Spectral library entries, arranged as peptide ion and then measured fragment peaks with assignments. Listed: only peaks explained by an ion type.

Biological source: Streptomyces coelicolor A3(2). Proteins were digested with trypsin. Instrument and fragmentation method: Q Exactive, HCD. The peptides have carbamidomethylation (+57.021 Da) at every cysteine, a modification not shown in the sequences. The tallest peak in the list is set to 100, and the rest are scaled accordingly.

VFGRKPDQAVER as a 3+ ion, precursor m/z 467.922
  101.070 8 [imm(Q)]
  102.054 17 [imm(E)]
  112.086 19 [imm(R-17)]
  120.080 100 [imm(F)]
  157.107 7 [y1-18]
  158.091 21 [y1-17]
  175.117 99 [y1]
  219.148 20 [a2]
  342.222 6 [int GRK]
  403.229 6 [y3]
  434.900 6 [y11^3+]
  474.264 6 [y4]
  578.316 15 [y10^2+]
  585.293 6 [y5-17]
  602.320 25 [y5]
  643.333 9 [y11-17^2+]
  651.847 60 [y11^2+]
  814.392 21 [y7]
How sure: confident, 99%

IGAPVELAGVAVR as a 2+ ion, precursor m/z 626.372
  102.054 4 [imm(E)]
  141.101 5 [int AP-28]
  143.117 15 [a2]
  158.091 8 [y1-17]
  169.096 13 [int AP]
  169.132 100 [int PV-28]
  171.112 47 [b2]
  175.117 39 [y1]
  197.127 52 [int PV]
  201.122 4 [int VE-28]
  214.153 3 [a3]
  228.132 7 [int AGV]
  229.116 4 [int VE]
  242.148 8 [b3]
  257.159 14 [y2-17]
  268.164 6 [int APV]
  274.187 4 [y2]
  299.171 4 [int AGVA]
  325.183 6 [int GAPV]
  326.167 31 [int PVE]
  328.193 5 [y3-17]
  345.222 5 [y3]
  371.189 5 [int ELAG]
  439.253 15 [int PVEL]
  444.290 4 [y4]
  501.309 39 [y5]
  505.798 19 [y10^2+]
  555.319 4 [y6-17]
  572.347 56 [y6]
  685.429 55 [y7]
  796.463 6 [y8-18]
  814.471 94 [y8]
  913.535 34 [y9]
  1010.590 45 [y10]
  1138.639 15 [y12]
How sure: confident, 99%